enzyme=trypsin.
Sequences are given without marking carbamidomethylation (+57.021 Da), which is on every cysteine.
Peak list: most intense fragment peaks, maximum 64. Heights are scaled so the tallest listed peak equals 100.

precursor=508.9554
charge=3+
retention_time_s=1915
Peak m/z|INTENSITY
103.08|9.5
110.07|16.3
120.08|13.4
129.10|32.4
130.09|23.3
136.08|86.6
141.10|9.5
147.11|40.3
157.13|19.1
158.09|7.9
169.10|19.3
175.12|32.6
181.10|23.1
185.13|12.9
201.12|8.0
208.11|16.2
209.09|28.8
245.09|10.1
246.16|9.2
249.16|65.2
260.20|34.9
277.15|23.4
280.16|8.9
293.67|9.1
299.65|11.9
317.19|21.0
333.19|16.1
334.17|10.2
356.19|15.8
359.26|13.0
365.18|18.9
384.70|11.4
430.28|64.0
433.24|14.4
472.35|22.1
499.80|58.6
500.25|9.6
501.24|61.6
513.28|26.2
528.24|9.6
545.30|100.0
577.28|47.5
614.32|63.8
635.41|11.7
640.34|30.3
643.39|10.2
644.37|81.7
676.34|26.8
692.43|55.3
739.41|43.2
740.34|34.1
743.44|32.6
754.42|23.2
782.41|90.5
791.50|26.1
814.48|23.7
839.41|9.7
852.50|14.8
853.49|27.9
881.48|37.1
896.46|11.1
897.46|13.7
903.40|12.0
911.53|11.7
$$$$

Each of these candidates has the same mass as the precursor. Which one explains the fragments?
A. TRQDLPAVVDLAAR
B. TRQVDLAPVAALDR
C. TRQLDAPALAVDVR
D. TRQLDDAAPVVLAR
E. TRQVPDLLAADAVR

Best fit: A
A count of matched b and y ions gives 14 for A, 4 for B, 6 for C, 6 for D and 1 for E.

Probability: 0.99
Matched peaks: 545.30 y5; 782.41 b7; 644.37 y6; 430.28 y4; 614.32 b5; 501.24 b4; 881.48 b8; 175.12 y1; 743.44 y7; 853.49 a8; 814.48 y8; 754.42 a7; 317.19 y3; 356.19 b6++; 911.53 y9; 246.16 y2; 158.09 y1-NH3